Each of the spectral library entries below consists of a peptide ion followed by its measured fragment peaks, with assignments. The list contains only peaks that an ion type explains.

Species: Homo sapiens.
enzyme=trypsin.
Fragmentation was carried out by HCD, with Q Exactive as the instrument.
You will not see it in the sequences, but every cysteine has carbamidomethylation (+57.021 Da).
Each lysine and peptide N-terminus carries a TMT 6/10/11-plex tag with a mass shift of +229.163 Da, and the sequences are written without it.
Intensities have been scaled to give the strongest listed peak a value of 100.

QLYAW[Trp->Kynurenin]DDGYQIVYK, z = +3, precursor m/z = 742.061
> 101.0709 [12.3] (Imm-Q)
> 136.0757 [73.7] (Imm-Y)
> 230.1703 [76.5] (cleaved tag)
> 358.2299 [32.9] (b1)
> 376.2767 [57.4] (y1)
> 471.3146 [40.8] (b2)
> 539.3409 [100.0] (y2)
> 634.3779 [72.0] (b3)
> 638.4092 [76.0] (y3)
> 705.4163 [68.0] (b4)
> 751.4935 [25.4] (y4)
> 862.5240 [14.9] (y5-NH3)
> 895.4834 [16.5] (b5)
> 1010.5177 [31.4] (b6)
> 1125.5422 [30.5] (b7)
> 1182.5640 [25.4] (b8)
Probability: 90%

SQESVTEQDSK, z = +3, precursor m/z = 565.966
> 102.0547 [9.1] (Imm-E)
> 203.1024 [13.0] (internal TE-CO)
> 230.1700 [42.5] (cleaved tag)
> 231.0974 [14.4] (internal TE)
> 344.6950 [13.4] (y4-H2O++)
> 376.2759 [39.5] (y1)
> 445.2617 [18.8] (b2)
> 463.3086 [91.7] (y2)
> 546.3105 [9.3] (a3)
> 574.3049 [65.4] (b3)
> 578.3362 [75.3] (y3)
> 633.3423 [13.0] (a4)
> 643.3265 [33.4] (b4-H2O)
> 661.3373 [100.0] (b4)
> 689.3686 [25.7] (y4-NH3)
> 706.3950 [32.4] (y4)
> 732.4111 [23.3] (a5)
> 742.3956 [11.5] (b5-H2O)
> 760.4061 [41.6] (b5)
> 817.4274 [9.8] (y5-H2O)
> 835.4395 [14.8] (y5)
> 843.4442 [20.9] (b6-H2O)
> 861.4537 [20.1] (b6)
> 936.4856 [10.4] (y6)
> 990.4969 [8.0] (b7)
Probability: 99%

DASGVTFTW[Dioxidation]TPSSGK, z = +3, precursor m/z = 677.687
> 120.0809 [44.3] (Imm-F)
> 157.0973 [9.3] (internal GV)
> 185.0923 [5.9] (internal PS)
> 221.1287 [11.0] (internal TF-CO)
> 230.1705 [25.1] (cleaved tag)
> 231.1132 [7.8] (internal TF-H2O)
> 249.1238 [8.4] (internal TF)
> 320.1245 [13.3] (internal TW[Dioxidation])
> 345.1979 [9.8] (b1)
> 352.7114 [9.9] (y5++)
> 376.2766 [12.3] (y1)
> 416.2353 [8.9] (b2)
> 433.2981 [28.9] (y2)
> 503.2675 [11.8] (b3)
> 520.3304 [39.7] (y3)
> 560.2893 [51.1] (b4)
> 607.3630 [47.5] (y4)
> 631.3629 [25.9] (a5)
> 659.3581 [56.2] (b5)
> 686.4056 [7.0] (y5-H2O)
> 704.4158 [100.0] (y5)
> 742.3954 [29.8] (b6-H2O)
> 760.4058 [48.3] (b6)
> 805.4639 [7.9] (y6)
> 889.4650 [6.4] (b7-H2O)
> 907.4755 [11.8] (b7)
> 990.5110 [7.7] (b8-H2O)
> 991.5166 [7.8] (b8-H2O 13C)
> 1008.5305 [6.6] (b8)
Probability: 90%

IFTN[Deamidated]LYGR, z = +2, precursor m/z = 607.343
> 120.0807 [33.2] (Imm-F)
> 136.0757 [21.7] (Imm-Y)
> 158.0924 [9.6] (y1-NH3)
> 175.1189 [28.0] (y1)
> 215.1140 [10.8] (y2-NH3)
> 230.1703 [62.8] (cleaved tag)
> 315.2599 [17.1] (a1)
> 343.2547 [20.3] (b1)
> 378.1777 [13.7] (y3-NH3)
> 395.2041 [7.3] (y3)
> 490.3233 [10.8] (b2)
> 508.2885 [100.0] (y4)
> 591.3718 [8.7] (b3)
> 623.3156 [18.6] (y5)
> 706.3991 [50.4] (b4)
> 819.4824 [19.2] (b5)
> 871.4333 [12.2] (y7)
Probability: 99%